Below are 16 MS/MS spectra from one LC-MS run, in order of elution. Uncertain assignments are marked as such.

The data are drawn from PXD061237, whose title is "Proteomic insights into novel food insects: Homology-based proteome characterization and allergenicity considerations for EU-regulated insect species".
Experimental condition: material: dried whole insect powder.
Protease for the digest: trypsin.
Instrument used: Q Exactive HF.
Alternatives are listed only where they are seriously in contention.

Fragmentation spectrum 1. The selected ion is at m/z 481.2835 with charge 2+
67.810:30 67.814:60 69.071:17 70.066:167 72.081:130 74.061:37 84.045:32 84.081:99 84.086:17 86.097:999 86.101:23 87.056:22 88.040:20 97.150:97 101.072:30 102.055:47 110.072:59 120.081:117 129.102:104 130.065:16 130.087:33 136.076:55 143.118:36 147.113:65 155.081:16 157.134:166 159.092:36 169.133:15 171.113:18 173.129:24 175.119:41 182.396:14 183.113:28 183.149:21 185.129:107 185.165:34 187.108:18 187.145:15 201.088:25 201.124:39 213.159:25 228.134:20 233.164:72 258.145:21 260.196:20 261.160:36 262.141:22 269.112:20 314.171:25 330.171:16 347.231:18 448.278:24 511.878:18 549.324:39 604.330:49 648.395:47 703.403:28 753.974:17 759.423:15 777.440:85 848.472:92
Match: IAEVTTSLK
Confidence: near certain, 99%
Monoisotopic mass: 960.5492 Da
Protein: Apolipophorin-3b (P10762)
Order not shown by the fragments: none
Marked peaks: 86.097 imm L/I; 157.134 a2; 72.081 imm V; 185.129 b2; 129.102 y1-18; 84.081 imm K-17; 848.472 y8; 777.440 y7; 147.113 y1; 648.395 y6; 102.055 imm E; 549.324 y5; 201.124 int VT; 74.061 imm T; 130.087 y1-17; 84.045 imm E-18; 183.113 int VT-18; 314.171 b3; 201.088 int AE; 448.278 y4; 173.129 int VT-28; 260.196 y2; 347.231 y3; 759.423 y7-18

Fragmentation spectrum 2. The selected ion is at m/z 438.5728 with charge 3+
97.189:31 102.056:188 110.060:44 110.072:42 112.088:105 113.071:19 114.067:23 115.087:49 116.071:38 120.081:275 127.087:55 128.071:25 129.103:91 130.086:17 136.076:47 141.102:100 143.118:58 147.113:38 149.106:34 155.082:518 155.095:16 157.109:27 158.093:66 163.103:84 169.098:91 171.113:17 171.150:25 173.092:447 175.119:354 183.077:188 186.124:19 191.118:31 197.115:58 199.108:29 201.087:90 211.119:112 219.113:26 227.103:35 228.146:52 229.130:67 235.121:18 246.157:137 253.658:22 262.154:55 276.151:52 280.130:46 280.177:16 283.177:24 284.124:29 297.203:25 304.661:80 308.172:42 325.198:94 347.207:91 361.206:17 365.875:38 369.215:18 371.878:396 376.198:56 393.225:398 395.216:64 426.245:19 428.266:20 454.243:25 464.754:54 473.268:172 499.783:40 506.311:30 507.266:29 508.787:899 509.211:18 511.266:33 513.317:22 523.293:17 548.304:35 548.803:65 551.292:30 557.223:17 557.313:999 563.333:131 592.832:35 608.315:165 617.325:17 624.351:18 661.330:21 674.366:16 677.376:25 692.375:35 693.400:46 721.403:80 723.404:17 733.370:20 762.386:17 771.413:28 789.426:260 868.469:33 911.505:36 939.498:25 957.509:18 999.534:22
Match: EAPARPEGIFAR
Confidence: near certain, 99%
Monoisotopic mass: 1312.6888 Da
Order not shown by the fragments: none
Marked peaks: 557.313 y10^2; 508.787 y9^2; 173.092 a2; 393.225 y3; 371.878 y10^3; 175.119 y1; 120.081 imm F; 789.426 y7; 102.056 a1; 183.077 b2-18; 473.268 y8^2; 608.315 int PARPEG; 246.157 y2; 563.333 y5; 112.088 imm R-17; 141.102 int AP-28; 325.198 int PAR; 169.098 int AP; 201.087 b2; 229.130 y2-17; 158.093 y1-17; 548.803 y10-17^2; 395.216 y7^2; 197.115 y3^2; 143.118 int GI-28; 376.198 y3-17; 464.754 y8-17^2; 228.146 y2-18; 280.130 b3-18; 499.783 y9-18^2; 592.832 y11^2; 227.103 int PE; 692.375 y6; 548.304 y10-18^2; 191.118 int FA-28; 506.311 y4; 551.292 int PARPE; 507.266 b5-18; 199.108 int PE-28; 284.124 int PEG; 771.413 y7-18; 157.109 y1-18; 219.113 int FA; 454.243 int ARPE; 253.658 y4^2; 999.534 y9-17; 733.370 b7-18; 171.113 int GI; 674.366 y6-18

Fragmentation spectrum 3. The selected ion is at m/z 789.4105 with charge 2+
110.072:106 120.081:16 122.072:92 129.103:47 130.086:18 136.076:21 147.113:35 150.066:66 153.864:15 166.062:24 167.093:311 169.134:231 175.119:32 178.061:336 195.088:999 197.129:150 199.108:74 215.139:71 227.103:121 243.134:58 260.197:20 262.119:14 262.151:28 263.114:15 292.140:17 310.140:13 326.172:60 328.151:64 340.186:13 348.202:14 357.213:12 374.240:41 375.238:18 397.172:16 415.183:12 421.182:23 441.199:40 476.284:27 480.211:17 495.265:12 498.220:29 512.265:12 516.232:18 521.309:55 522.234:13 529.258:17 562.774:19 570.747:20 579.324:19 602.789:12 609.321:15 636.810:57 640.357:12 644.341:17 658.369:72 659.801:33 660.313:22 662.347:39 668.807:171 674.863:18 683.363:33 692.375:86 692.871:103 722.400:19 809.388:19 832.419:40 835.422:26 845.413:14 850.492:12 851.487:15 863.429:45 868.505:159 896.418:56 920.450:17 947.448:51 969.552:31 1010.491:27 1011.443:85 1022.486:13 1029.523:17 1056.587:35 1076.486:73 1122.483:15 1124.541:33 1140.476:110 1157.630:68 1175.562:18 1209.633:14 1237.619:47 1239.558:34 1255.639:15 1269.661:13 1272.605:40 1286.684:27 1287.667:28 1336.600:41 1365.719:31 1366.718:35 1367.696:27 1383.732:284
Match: GHPETSTPLHFNLK
Confidence: near certain, 99%
Monoisotopic mass: 1576.7998 Da
Protein: Apolipophorins (Q9U943)
Order not shown by the fragments: G1-H2, P8-L9
Marked peaks: 195.088 b2; 167.093 a2; 1383.732 y12; 868.505 y7; 227.103 int PE; 110.072 imm H; 692.871 y12^2 iso1; 692.375 y12^2; 199.108 int TP; 658.369 y5; 1157.630 y10; 328.151 int PET; 521.309 y4; 129.103 y1-18; 374.240 y3; 147.113 y1; 1366.718 y12-18 iso1; 1056.587 y9; 683.363 y12-18^2; 969.552 y8; 1365.719 y12-18; 1286.684 y11; 421.182 b4; 260.197 y2; 722.400 int PLHFNL; 579.324 y10^2; 130.086 y1-17; 516.232 int PETST; 529.258 b10^2; 920.450 b9; 292.140 b3; 120.081 imm F; 851.487 y7-17; 348.202 int PLH; 262.119 int FN; 1269.661 y11-17; 310.140 int PET-18; 522.234 b5; 602.789 b11^2; 357.213 y3-17; 415.183 int PETS; 512.265 int LHFN

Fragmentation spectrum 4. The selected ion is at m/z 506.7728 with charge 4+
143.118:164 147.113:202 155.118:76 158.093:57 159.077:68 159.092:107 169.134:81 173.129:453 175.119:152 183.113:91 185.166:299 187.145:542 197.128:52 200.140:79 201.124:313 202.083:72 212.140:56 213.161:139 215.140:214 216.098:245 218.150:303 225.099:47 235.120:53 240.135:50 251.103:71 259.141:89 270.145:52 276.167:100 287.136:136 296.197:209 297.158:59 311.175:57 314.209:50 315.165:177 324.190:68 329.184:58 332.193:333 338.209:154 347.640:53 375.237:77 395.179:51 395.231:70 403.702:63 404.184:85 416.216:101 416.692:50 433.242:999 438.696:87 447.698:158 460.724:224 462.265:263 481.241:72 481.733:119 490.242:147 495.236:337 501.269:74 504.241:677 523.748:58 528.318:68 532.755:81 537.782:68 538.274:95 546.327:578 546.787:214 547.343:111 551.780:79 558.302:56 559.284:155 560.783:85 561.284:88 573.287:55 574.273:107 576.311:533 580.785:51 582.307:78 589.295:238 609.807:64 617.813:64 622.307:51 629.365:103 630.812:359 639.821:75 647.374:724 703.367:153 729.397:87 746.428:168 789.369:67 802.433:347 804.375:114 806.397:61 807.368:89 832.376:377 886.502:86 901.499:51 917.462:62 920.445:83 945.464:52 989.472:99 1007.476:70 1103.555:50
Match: LSLMHSHNSIGTVTLTNAK
Confidence: near certain, 99%
Monoisotopic mass: 2023.0521 Da
Protein: Vitellogenin A (VgA, A0A1L5LBJ0)
Order not shown by the fragments: L1-S2, M4-H5, S6-H7
Marked peaks: 433.242 y4; 647.374 y6; 504.241 b9^2; 546.327 y5; 187.145 int TL-28; 173.129 a2; 630.812 b12-18^2; 495.236 b9-18^2; 332.193 y3; 201.124 b2; 218.150 y2; 216.098 int TN; 589.295 b11^2; 460.724 b8^2; 215.140 int TL; 296.197 b3-18; 147.113 y1; 315.165 y3-17; 287.136 int TNA; 629.365 y6-18; 416.216 y4-17; 989.472 b9-18; 183.113 b2-18; 561.284 b10^2 iso1; 886.502 y9-18; 560.783 b10^2; 920.445 b8; 200.140 y2-18; 551.780 b10-18^2; 582.307 b5; 639.821 b12^2; 202.083 int NS; 1007.476 b9; 528.318 y5-18; 159.077 int GT; 324.190 y6^2; 403.702 b7^2; 806.397 b7; 329.184 int LTN; 311.175 int LTN-18; 197.128 int TL-18; 580.785 b11-17^2; 314.209 b3; 225.099 int HS

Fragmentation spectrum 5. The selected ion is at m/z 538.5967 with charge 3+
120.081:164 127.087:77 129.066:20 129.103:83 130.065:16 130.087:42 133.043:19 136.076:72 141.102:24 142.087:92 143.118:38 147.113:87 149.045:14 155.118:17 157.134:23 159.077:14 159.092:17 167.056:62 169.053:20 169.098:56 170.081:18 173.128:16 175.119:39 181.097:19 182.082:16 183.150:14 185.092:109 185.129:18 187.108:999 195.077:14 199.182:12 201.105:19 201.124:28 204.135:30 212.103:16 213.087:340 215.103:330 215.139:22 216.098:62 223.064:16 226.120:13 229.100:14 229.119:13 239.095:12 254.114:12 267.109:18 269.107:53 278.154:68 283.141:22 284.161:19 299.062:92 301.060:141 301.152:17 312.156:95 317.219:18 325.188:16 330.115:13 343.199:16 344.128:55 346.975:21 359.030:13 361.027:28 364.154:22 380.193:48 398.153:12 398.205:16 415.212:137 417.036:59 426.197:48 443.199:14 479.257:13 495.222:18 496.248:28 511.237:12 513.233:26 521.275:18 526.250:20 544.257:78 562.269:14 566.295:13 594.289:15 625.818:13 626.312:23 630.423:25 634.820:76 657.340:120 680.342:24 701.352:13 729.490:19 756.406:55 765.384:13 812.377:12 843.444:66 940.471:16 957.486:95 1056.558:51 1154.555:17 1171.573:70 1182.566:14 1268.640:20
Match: no reliable match

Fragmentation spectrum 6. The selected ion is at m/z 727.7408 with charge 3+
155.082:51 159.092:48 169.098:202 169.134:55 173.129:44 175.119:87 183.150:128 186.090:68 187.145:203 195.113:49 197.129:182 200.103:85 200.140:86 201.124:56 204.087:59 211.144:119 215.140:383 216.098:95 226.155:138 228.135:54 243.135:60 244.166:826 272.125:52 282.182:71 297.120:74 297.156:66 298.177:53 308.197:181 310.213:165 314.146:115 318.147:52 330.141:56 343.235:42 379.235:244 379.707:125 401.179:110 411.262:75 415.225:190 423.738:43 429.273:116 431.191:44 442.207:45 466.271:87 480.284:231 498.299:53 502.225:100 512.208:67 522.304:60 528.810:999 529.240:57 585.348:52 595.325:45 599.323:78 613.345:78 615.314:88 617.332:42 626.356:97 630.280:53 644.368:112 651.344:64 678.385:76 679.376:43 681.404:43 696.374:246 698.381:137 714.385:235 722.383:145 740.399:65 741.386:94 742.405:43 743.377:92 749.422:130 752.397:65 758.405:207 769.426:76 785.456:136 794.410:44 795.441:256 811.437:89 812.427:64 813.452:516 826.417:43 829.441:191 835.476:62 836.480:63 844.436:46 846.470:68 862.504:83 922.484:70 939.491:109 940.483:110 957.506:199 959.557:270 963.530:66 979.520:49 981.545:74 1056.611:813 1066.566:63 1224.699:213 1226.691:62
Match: LTLTSQNAQPAPPLASFTVPK
Confidence: near certain, 99%
Monoisotopic mass: 2180.1841 Da
Protein: Apolipophorins (Q9U943)
Order not shown by the fragments: L1-T2, L3-T4, S5-Q6, P10-A11, S16-T18, P20-K21
Marked peaks: 528.810 y10^2; 244.166 y2; 1056.611 y10; 215.140 b2; 959.557 y9; 379.235 int APPL; 480.284 y9^2; 1224.699 y12; 758.405 b7; 187.145 a2; 169.098 int PA; 957.506 b9; 829.441 b8; 197.129 b2-18; 308.197 int PPL; 310.213 b3-18; 226.155 y2-18; 749.422 y7; 183.150 int PL-28; 211.144 int PL; 429.273 b4; 314.146 int QNA; 644.368 b6; 401.179 int SQNA; 940.483 b9-17; 939.491 b9-18; 626.356 b6-18; 216.098 int SQ; 741.386 b7-17; 811.437 b8-18; 466.271 int PPLAS; 200.103 int AQ; 862.504 y8; 769.426 y15^2; 678.385 y6; 411.262 b4-18; 282.182 int PLA; 186.090 int NA; 297.156 int AQP; 740.399 b7-18; 201.124 int TV; 330.141 int SQN; 498.299 b5-18; 298.177 int TVP; 195.113 int PP; 442.207 int QNAQ; 173.129 int TV-28; 431.191 int TSQN; 343.235 y3; 617.332 int PLASFT

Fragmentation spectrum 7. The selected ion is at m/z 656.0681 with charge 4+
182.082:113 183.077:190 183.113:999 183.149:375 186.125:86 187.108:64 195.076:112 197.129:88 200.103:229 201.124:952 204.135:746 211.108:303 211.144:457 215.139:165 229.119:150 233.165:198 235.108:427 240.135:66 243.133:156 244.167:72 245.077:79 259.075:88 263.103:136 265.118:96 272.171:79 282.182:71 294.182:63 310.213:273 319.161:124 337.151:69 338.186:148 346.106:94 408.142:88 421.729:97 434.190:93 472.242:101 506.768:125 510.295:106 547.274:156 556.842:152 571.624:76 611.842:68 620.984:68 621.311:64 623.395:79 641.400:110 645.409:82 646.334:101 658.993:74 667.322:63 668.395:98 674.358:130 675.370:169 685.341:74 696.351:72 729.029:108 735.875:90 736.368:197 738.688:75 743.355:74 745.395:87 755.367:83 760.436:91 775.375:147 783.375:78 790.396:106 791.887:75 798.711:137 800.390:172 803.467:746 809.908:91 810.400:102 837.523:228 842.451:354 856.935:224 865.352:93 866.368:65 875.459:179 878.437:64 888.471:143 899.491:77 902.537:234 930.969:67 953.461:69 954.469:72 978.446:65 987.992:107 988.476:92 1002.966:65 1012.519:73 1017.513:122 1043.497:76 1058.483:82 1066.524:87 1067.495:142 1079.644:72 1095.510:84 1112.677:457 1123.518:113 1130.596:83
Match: QM(+15.99)SLFDQHFGMGLTHDDLLFPR
Confidence: very likely, 90%
Monoisotopic mass: 2620.2203 Da
Protein: Heat shock protein 20.5 (Q0ZLZ4)
Order not shown by the fragments: Q1-Q7, M11-T14, L18-F20, P21-R22
Marked peaks: 736.368 y13^2; 875.459 y7; 506.768 y8^2; 472.242 y12^3; 346.106 b3-17; 809.908 y14^2; 760.436 y6; 259.075 b2-17; 645.409 y5; 272.171 y2; 1012.519 y8; 866.368 b7; 878.437 y15^2

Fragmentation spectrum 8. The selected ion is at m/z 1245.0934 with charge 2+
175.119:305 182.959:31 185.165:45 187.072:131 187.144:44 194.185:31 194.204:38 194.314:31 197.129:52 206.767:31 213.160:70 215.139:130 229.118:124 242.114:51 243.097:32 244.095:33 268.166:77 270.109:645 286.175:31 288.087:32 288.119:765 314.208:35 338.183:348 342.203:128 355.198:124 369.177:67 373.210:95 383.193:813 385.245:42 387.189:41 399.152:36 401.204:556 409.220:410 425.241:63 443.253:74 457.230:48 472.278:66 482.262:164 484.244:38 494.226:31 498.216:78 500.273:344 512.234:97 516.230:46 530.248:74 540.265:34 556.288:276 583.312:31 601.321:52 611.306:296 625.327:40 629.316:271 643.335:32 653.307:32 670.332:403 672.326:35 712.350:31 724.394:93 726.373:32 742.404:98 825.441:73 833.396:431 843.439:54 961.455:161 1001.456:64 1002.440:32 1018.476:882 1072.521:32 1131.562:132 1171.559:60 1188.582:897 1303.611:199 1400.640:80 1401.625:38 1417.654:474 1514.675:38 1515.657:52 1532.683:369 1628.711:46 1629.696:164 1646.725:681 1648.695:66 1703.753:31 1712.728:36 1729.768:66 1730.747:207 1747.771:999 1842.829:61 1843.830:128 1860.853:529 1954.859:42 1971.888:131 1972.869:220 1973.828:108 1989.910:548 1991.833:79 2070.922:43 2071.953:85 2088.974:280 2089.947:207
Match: DATIVELTNDNDGLGQYNFAYR
Confidence: near certain, 99%
Monoisotopic mass: 2488.1506 Da
Order not shown by the fragments: D1-A2
Marked peaks: 1747.771 y15; 1188.582 y10; 1018.476 y8; 383.193 b4-18; 288.119 b3; 1646.725 y14; 270.109 b3-18; 401.204 b4; 1989.910 y17; 1860.853 y16; 1417.654 y12; 833.396 y6; 409.220 y3; 670.332 y5; 1532.683 y13; 338.183 y2; 500.273 b5; 175.119 y1; 611.306 b6-18; 2088.974 y18; 556.288 y4; 629.316 b6; 1972.869 y17-17; 1730.747 y15-17; 1303.611 y11; 482.262 b5-18; 1629.696 y14-17; 961.455 y7; 1131.562 y9; 1971.888 y17-18; 187.072 b2; 215.139 int TI; 342.203 int IVE; 1843.830 y16-17; 229.118 int VE; 742.404 b7; 373.210 a4; 724.394 b7-18; 2071.953 y18-17; 268.166 int ATI-18; 443.253 int TIVE; 825.441 b8-18; 213.160 int IV; 472.278 a5; 1729.768 y15-18; 1001.456 y8-17; 1842.829 y16-18; 1171.559 y10-17; 1515.657 y13-17; 197.129 int TI-18; 601.321 a6; 1628.711 y14-18; 185.165 int IV-28; 187.144 int TI-28; 385.245 int ATIV; 1514.675 y13-18; 314.208 int TIV; 653.307 y5-17; 1072.521 b10; 286.175 int ATI

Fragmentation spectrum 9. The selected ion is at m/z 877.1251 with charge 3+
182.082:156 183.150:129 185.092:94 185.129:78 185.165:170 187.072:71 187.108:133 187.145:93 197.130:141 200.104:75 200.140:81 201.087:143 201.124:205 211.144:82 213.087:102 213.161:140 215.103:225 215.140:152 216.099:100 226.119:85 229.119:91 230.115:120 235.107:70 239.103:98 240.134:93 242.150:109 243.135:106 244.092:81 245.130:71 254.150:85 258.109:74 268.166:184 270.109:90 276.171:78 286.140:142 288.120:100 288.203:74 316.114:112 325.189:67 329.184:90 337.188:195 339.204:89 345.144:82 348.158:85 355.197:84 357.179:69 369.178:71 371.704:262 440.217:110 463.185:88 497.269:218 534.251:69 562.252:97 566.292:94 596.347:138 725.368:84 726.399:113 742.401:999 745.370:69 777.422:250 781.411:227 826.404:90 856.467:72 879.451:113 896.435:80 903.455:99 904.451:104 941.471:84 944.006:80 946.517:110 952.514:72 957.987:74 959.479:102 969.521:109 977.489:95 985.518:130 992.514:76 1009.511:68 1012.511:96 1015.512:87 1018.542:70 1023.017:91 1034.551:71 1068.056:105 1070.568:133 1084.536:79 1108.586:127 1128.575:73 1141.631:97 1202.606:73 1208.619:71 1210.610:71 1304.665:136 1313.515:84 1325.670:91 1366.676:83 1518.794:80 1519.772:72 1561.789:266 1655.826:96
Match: VDAEFVSLLHDVYATNIPGHLYR
Confidence: very likely, 90%
Monoisotopic mass: 2628.3336 Da
Protein: Fatty acid synthase 1 (FAS1, A0A7H1RHJ7)
Order not shown by the fragments: V1-D2, E4-F5, V6-L9, D11-V12, Y13-A14, N16-I17, P18-R23
Marked peaks: 742.401 y6; 371.704 y6^2; 215.103 b2; 268.166 int IPG; 286.140 b3; 1304.665 y11; 187.108 a2; 1070.568 y9; 316.114 int DAE; 969.521 y8; 562.252 b5; 1655.826 y14; 1012.511 b19-18^2; 1325.670 b12; 329.184 int TNI; 463.185 int DAEF; 348.158 int AEF; 725.368 y6-17; 1518.794 y13; 952.514 y8-17; 1034.551 y18^2; 325.189 int NIP

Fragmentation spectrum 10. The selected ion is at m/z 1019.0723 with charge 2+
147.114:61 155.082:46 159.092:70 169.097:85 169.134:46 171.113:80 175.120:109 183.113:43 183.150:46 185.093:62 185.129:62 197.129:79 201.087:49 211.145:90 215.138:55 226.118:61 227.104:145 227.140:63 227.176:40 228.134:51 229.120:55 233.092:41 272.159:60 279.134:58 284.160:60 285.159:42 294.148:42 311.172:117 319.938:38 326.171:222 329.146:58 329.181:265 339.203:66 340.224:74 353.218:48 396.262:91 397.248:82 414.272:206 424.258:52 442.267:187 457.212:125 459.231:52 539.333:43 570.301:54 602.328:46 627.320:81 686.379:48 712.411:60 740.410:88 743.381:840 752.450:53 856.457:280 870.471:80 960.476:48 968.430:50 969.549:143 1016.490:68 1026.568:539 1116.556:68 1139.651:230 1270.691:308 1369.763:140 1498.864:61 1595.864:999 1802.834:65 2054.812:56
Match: no peptide assigned

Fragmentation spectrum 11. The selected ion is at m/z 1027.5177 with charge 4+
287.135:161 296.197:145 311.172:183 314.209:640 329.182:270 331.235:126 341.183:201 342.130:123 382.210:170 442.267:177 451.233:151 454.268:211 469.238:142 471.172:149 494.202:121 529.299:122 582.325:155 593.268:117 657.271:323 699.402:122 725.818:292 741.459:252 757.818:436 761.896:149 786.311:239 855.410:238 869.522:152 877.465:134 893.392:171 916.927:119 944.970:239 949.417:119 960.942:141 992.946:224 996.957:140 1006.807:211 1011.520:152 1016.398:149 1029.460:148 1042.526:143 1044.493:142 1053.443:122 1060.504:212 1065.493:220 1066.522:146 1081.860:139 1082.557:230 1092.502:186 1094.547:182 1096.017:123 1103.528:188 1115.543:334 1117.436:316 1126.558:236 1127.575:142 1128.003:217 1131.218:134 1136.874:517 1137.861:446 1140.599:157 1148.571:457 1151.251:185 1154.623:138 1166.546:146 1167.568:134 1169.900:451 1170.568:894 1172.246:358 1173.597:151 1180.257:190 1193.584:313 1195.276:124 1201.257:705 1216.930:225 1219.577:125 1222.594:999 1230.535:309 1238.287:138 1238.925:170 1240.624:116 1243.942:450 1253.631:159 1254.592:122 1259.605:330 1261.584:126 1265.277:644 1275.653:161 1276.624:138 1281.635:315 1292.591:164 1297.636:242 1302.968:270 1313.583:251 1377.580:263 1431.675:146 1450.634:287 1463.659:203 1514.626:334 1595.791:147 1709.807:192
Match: SIIQSAVTLLRPEDSELAQAAQSAIHM(+15.99)LTTEEYGM(+15.99)DR
Confidence: near certain, 99%
Monoisotopic mass: 4105.9936 Da
Protein: Vitellogenin A (VgA, A0A1L5LBJ0)
Order not shown by the fragments: S1-I2, T8-L9, L10-D14, S15-L17, Q19-A20, A21-Q22, S23-I25, T30-E31, G34-R37
Marked peaks: 1222.594 y33^3; 1265.277 y34^3; 314.209 b3; 1136.874 y30^3; 1169.900 y31^3; 757.818 y12^2; 1514.626 y12; 657.271 y5; 1117.436 y9; 1193.584 y32^3; 1230.535 y10; 725.818 y12-64^2; 1450.634 y12-64; 329.182 int IQS; 1302.968 y35^3; 1377.580 y11; 786.311 y6; 992.946 y17^2; 1065.493 y28^3; 1128.003 y20^2; 1092.502 y19^2; 311.172 int IQS-18; 442.267 b4; 893.392 y15^2; 1292.591 y23^2; 287.135 int QSA; 582.325 b6-18; 1016.398 y8; 296.197 b3-18; 960.942 y17-64^2; 342.130 int PED; 1096.017 y20-64^2; 699.402 b7; 529.299 b5; 494.202 y4; 593.268 y5-64

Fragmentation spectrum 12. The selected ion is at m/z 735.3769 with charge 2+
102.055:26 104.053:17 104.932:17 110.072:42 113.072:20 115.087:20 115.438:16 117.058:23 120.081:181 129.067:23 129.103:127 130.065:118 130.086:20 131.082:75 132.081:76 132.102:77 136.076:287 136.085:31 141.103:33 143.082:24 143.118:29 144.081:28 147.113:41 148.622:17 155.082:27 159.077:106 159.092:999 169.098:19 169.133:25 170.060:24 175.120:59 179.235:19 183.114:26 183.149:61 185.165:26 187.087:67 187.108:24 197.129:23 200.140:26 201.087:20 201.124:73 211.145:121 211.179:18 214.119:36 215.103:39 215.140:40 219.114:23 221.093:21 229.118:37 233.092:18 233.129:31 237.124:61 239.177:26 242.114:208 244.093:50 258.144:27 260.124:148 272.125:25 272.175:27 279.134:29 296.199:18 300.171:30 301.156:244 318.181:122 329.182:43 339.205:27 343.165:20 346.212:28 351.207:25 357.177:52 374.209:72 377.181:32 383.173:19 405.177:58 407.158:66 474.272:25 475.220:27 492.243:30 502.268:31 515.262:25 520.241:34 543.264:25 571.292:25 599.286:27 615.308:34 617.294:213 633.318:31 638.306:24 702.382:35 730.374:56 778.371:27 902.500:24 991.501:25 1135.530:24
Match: none found

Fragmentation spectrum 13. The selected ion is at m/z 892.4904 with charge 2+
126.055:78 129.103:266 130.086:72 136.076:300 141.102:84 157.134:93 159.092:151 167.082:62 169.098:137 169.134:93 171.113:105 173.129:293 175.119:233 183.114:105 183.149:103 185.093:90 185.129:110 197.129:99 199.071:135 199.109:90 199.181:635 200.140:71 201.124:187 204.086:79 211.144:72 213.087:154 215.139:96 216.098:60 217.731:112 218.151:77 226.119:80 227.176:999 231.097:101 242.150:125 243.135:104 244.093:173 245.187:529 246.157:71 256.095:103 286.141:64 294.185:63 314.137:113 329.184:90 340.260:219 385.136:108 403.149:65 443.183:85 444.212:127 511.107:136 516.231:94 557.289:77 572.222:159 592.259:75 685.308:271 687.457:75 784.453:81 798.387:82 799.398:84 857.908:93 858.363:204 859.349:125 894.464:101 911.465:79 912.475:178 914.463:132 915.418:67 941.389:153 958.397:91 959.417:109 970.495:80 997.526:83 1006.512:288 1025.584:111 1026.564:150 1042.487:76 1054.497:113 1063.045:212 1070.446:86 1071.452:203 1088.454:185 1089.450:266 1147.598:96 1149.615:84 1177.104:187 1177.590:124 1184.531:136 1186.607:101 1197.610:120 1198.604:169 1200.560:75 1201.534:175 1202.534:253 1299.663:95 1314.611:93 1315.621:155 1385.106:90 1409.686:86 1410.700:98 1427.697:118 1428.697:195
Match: unidentified

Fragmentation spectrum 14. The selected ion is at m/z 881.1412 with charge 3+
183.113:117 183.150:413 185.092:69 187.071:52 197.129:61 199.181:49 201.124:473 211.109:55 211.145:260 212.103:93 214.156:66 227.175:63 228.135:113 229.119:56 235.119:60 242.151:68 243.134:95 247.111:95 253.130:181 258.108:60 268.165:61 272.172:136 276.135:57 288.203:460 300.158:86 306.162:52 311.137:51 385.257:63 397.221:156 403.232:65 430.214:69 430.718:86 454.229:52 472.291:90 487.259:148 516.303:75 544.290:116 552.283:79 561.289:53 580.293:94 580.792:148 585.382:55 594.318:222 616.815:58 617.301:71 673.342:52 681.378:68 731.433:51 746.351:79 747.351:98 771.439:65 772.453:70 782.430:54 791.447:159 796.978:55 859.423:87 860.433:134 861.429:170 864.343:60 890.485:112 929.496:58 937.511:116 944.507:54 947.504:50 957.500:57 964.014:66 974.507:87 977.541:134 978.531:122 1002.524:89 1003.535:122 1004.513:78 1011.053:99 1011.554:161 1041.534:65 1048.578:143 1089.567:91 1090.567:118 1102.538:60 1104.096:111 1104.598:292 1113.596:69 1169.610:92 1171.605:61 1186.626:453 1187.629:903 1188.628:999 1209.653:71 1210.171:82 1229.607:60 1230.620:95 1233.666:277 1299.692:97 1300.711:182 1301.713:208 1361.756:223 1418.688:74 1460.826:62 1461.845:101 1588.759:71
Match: VM(+15.99)VDGVELLEGAILPSGSSWLSLPR
Confidence: very likely, 90%
Monoisotopic mass: 2640.3833 Da
Protein: Vitellogenin A (VgA, A0A1L5LBJ0)
Order not shown by the fragments: V1-M2, V3-V6, L9-A12, G17-S19, P24-R25
Marked peaks: 1186.626 y11; 272.172 y2; 1090.567 y10 iso1; 183.113 b2-64; 228.135 y4-17^2; 1299.692 y12; 247.111 b2; 1169.610 y11-17; 1089.567 y10; 472.291 y4; 1002.524 y9; 859.423 b8; 746.351 b7; 617.301 b6; 771.439 y6; 385.257 y3; 1229.607 b12; 585.382 y5; 454.229 b5-64

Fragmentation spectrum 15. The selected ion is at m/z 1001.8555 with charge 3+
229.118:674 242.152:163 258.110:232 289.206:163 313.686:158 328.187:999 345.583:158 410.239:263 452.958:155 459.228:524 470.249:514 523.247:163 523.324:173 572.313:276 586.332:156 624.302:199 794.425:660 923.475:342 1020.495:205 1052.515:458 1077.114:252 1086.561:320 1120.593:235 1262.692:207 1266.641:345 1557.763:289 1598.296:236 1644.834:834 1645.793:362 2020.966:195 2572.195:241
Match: DLVMLLFETALLSSGFTLEEPQVHASR
Confidence: very likely, 90%
Monoisotopic mass: 3002.5423 Da
Protein: Heat shock protein 83 (Q6SXP5)
Order not shown by the fragments: D1-L2, L6-F7, E8-S13, S14-F16, T17-L18, P21-V23, H24-R27
Marked peaks: 328.187 b3; 229.118 b2; 794.425 y7; 459.228 b4; 470.249 y4; 1052.515 y9; 1266.641 y11; 923.475 y8; 1086.561 y20^2; 1557.763 y14; 572.313 b5

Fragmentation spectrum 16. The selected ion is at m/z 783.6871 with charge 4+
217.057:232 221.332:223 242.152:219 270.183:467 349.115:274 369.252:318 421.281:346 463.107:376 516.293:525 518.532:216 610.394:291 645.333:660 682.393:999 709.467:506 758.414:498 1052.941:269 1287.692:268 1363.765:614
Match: VVAVIGAVVDVQFEDNLPPILNALEVQNR
Confidence: very likely, 90%
Monoisotopic mass: 3130.7026 Da
Protein: ATP synthase subunit beta (A0A1P9FG40)
Order not shown by the fragments: V1-A3, I5-A7, V9-L17, P18-A23, V26-R29
Marked peaks: 682.393 y12^2; 645.333 y5; 1363.765 y12; 516.293 y4; 709.467 b8; 758.414 y6; 270.183 b3; 421.281 int LPPI; 369.252 b4; 610.394 b7; 242.152 int IGA